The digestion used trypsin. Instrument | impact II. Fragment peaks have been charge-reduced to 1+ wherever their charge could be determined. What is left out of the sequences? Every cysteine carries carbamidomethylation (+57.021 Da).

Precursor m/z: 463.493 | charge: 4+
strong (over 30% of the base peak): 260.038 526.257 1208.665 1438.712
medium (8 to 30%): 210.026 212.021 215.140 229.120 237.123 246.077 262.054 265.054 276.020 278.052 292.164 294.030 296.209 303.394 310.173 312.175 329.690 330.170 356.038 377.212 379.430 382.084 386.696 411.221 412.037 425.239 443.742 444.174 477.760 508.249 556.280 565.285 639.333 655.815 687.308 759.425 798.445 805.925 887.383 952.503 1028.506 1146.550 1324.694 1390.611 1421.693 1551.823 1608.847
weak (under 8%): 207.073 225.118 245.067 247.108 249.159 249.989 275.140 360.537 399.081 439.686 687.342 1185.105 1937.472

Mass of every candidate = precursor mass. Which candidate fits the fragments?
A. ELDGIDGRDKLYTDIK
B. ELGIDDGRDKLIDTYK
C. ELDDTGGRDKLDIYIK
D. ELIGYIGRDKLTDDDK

B, peptide ELGIDDGRDKLIDTYK.

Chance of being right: 99%
Interpreted peaks:
215.140: a2
292.164: y2-H2O
310.173: y2
411.221: y3
508.249: y4-H2O
526.257: y4
639.333: y5
1208.665: y10
1421.693: y12-NH3
1438.712: y12
1551.823: y13
1608.847: y14